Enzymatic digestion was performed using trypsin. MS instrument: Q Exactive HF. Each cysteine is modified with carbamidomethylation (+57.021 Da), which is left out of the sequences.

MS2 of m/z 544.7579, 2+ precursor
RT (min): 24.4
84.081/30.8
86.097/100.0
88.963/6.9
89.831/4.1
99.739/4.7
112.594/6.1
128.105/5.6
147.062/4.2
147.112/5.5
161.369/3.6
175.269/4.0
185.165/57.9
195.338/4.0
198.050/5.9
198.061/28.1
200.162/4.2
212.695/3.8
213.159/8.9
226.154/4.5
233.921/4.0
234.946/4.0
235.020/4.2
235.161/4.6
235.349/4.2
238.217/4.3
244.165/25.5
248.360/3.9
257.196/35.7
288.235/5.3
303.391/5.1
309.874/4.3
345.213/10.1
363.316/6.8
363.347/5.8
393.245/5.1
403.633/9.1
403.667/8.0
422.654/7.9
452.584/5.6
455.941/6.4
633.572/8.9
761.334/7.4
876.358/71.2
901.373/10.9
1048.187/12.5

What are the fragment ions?
84.081 = imm(K-17), 86.097 = imm(L/I), 147.112 = y1, 185.165 = a2, 213.159 = b2, 226.154 = y2-18, 244.165 = y2, 345.213 = y3, 761.334 = y7, 876.358 = y8

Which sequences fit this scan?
{"LVDDEGDTPK": "secure"}

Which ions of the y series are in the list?
y1, y2, y3, y7 and y8.